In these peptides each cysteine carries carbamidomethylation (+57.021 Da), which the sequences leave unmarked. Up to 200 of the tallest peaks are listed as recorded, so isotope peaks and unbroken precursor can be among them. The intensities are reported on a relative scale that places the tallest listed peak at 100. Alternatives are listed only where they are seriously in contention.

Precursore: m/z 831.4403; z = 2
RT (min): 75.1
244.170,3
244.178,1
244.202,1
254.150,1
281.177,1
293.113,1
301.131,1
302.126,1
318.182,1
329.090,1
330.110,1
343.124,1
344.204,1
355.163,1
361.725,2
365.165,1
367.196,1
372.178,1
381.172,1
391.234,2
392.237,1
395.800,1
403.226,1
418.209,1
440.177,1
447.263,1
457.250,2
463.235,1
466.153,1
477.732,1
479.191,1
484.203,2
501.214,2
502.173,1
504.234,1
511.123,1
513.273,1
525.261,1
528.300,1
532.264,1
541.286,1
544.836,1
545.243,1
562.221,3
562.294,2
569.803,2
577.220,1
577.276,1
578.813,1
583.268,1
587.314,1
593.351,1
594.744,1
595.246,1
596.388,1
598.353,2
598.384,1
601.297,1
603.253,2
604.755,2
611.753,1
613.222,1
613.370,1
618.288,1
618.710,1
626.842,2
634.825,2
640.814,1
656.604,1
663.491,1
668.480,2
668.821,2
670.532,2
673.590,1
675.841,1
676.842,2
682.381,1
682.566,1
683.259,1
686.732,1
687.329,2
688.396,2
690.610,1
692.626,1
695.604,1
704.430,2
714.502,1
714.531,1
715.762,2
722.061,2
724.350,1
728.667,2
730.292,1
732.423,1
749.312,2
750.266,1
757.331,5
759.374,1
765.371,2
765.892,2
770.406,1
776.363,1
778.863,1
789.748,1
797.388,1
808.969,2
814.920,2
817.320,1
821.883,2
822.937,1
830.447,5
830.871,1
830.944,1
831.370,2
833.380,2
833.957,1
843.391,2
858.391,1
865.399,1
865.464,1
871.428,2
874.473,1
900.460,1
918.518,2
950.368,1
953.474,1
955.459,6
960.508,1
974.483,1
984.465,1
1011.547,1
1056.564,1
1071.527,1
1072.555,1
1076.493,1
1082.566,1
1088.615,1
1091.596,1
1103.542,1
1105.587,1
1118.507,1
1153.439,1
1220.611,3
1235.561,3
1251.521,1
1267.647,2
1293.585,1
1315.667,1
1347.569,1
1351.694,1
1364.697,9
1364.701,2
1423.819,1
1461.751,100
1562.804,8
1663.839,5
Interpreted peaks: 391.234: y3 +FPK, 704.430: y6 +ITV, 918.518: y8 +DV, 569.803: y10++ +GY, 1267.647: y11 +E, 1364.701: y12 +P, 1461.751: y13 +P, 1562.804: y14 +T, 1071.527: b10, 381.172: int. PPEG
Top candidate: VTPPEGYDVITVFPK
P(correct): 99%
PTMs: none
Formula: C79H120N16O23
Monoisotopic mass: 1660.8712 Da
Mass error: -3.1 ppm
Bond coverage: 9 of 14
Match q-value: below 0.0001
Protein match: PDZ and LIM domain protein 1 (PDLIM1, Q5E9E1)
Taxon: Bos taurus
Observed mass: 1660.866 Da

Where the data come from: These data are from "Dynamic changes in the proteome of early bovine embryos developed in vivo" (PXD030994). Organism: Bos taurus. Digestion was done with trypsin. What were the spectra measured on? timsTOF Pro.